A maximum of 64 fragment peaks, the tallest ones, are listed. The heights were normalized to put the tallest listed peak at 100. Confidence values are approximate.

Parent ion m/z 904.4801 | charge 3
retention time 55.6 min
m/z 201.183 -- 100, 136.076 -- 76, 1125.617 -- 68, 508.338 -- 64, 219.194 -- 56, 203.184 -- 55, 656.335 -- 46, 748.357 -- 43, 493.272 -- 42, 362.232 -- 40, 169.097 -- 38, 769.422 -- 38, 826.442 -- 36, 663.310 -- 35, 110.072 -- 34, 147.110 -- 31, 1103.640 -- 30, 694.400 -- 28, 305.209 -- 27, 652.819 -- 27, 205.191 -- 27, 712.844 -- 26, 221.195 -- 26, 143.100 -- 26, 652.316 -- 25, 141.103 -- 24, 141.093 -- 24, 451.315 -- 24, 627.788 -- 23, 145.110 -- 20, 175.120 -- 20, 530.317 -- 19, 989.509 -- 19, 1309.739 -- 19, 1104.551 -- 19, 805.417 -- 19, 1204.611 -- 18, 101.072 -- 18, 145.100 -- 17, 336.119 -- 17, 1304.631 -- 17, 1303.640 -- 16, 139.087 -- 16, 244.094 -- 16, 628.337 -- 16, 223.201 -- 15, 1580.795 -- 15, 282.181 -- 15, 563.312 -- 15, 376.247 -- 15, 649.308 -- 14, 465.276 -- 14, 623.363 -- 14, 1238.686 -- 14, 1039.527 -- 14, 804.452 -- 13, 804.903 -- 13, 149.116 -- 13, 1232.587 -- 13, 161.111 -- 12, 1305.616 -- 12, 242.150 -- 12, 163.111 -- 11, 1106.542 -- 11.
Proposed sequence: no reliable match
Observed mass: 2710.418 Da

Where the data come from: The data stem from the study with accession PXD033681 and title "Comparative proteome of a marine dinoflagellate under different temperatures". In terms of species, the sample is from Prorocentrum donghaiense. The study asks how temperature changes the proteome of the marine dinoflagellate Prorocentrum donghaiense. Cultures were acclimated semi-continuously at 19, 22, 25 and 28 °C, and two biological replicates per temperature were combined in one iTRAQ 8-plex set that was fractionated before LC-MS/MS. Sample conditions: material: cells; medium: K medium in filtered seawater (30 psu); itraq mix: 19, 22, 25 and 28 °C, two biological replicates each. The sample was digested using trypsin. Instrument = Q Exactive; fragmentation = HCD.